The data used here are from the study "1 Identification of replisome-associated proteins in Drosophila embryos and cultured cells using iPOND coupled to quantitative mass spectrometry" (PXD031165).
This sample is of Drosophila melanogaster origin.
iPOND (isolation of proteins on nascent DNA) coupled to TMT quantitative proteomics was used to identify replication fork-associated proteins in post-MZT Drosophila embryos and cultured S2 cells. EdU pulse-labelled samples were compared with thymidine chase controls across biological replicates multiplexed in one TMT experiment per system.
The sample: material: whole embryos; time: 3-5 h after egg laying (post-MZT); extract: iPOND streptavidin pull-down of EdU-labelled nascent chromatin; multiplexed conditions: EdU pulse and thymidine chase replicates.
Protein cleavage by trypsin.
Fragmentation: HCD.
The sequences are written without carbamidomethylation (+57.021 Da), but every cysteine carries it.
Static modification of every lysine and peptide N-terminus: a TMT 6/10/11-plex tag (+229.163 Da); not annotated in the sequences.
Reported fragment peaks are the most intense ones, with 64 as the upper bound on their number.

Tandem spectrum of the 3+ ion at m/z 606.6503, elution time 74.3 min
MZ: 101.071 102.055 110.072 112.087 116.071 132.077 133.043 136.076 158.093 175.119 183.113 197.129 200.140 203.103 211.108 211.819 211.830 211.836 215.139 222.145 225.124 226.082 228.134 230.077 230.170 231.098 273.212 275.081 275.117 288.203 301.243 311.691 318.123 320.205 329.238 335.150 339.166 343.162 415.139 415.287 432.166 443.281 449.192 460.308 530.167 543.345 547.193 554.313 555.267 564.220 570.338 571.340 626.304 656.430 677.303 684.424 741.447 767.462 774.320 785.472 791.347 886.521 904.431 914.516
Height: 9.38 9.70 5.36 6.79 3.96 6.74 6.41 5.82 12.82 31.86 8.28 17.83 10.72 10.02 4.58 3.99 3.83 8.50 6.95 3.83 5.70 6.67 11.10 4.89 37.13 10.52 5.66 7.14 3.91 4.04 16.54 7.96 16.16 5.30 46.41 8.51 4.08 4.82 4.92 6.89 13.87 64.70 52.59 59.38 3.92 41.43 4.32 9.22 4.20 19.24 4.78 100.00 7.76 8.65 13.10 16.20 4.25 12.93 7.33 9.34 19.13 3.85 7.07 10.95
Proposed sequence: VNQITELNLDNCR
Match probability: 99%
Mods: only the fixed ones | Monoisotopic mass: 1816.9304 Da | Backbone bonds with an ion: 12 of 12 | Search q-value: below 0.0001 | Precursor neutral mass: 1816.929 Da | Order not shown by the fragments: none
Labelled peaks: y1 (175.119); y2 (335.150); y3 (449.192); y4 (564.220); y5 (677.303); y6 (791.347); y7 (904.431); b1 (329.238); b2 (443.281); b3 (571.340); b4 (684.424); b5 (785.472); b6 (914.516); y1-NH3 (158.093); y2-NH3 (318.123); y3-NH3 (432.166); y4-NH3 (547.193); y6-NH3 (774.320); b3-NH3 (554.313); b5-H2O (767.462); a1 (301.243); a2 (415.287); a3 (543.345); a4 (656.430); a6 (886.521); internal IT-H2O (197.129); internal LN-CO (200.140); internal TE-CO (203.103); internal IT (215.139); internal LN (228.134); internal DN (230.077); internal TE (231.098); internal NC (275.081); internal NLD (343.162); Imm-Q (101.071); Imm-E (102.055); Imm-R-NH3 (112.087); Imm-C(cam) (133.043); cleaved tag (230.170)